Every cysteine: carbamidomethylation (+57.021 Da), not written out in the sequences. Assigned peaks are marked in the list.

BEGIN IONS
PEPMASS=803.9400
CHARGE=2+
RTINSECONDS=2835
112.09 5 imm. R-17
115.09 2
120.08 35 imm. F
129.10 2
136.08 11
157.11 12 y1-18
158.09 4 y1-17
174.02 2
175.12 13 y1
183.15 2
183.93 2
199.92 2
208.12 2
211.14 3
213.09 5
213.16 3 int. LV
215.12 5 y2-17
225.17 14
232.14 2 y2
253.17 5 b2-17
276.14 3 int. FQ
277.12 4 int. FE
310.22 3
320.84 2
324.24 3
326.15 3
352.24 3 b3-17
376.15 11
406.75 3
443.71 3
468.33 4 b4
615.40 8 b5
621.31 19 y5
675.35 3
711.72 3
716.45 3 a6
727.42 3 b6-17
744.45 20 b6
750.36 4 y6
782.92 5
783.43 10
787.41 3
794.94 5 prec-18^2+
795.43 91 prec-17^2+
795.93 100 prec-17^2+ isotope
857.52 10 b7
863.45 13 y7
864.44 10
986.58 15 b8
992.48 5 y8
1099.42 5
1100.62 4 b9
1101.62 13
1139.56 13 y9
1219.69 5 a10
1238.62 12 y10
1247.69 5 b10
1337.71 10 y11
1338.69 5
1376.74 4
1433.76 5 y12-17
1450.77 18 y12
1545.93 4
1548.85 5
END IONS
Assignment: RLVVFELENFQGR (99%)
Mods: none | Chemical formula: C73H115N21O20 | Calculated mass: 1605.8627 Da | Error: +1.7 ppm | Backbone bonds with an ion: 12 of 12 | Protein match: Beta-crystallin B1 (CRYBB1, P53674) | Protein positions: 60-72 | Organism: Homo sapiens | Measured neutral mass: 1605.865 Da | Residues the ladder does not order: none

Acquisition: Source organism: Homo sapiens. Precursor fragmentation: HCD.